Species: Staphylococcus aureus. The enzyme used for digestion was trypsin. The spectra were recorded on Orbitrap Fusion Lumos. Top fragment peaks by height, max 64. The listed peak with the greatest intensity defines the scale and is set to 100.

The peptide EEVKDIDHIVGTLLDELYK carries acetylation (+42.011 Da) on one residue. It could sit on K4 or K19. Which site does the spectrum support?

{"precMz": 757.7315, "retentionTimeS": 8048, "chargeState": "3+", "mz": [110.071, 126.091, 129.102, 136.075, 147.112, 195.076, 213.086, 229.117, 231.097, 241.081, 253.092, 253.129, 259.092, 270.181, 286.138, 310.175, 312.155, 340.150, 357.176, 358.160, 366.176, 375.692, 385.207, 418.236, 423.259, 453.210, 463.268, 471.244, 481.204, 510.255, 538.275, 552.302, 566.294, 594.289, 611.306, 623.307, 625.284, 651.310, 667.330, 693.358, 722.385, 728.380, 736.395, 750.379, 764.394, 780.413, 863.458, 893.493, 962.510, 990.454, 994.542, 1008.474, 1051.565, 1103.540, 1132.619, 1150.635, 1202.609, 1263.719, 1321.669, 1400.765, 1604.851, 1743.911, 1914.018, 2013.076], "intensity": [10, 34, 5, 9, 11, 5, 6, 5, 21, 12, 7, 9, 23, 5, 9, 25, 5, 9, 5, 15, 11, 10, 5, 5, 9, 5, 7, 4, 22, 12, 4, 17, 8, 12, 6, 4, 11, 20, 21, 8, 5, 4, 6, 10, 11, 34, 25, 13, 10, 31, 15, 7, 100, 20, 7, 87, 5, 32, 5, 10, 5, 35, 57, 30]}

Compatible with y9 at 1051.565, y10 at 1150.635 and y15 at 1743.911: K4. Not compatible: K19. The modified residue is K4: EEVK(ac)DIDHIVGTLLDELYK.

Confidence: 90%
Assignments: 1051.565 is y9; 1150.635 is y10; 1914.018 is y16; 1743.911 is y15; 126.091 is immonium K(ac)-NH3; 780.413 is y6; 1263.719 is y11; 990.454 is b8-H2O; 2013.076 is y17; 310.175 is y2; 863.458 is y15-H2O^2; 259.092 is b2; 481.204 is DIDH internal; 667.330 is y5; 231.097 is a2; 1103.540 is b9-H2O; 552.302 is y4; 358.160 is b3; 994.542 is y8; 893.493 is y7; 241.081 is b2-H2O; 510.255 is b4-H2O; 366.176 is IDH internal; 147.112 is y1; 625.284 is b5-H2O; 110.071 is immonium H; 1400.765 is y12; 340.150 is b3-H2O; 423.259 is y3; 136.075 is immonium Y; 286.138 is K(ac)D internal; 1132.619 is y10-H2O; 253.092 is DH internal; 1604.851 is b14; 270.181 is VK(ac) internal; 1202.609 is b10-H2O; 129.102 is y1-H2O; 385.207 is VK(ac)D internal; 229.117 is EV internal; 471.244 is LLDE internal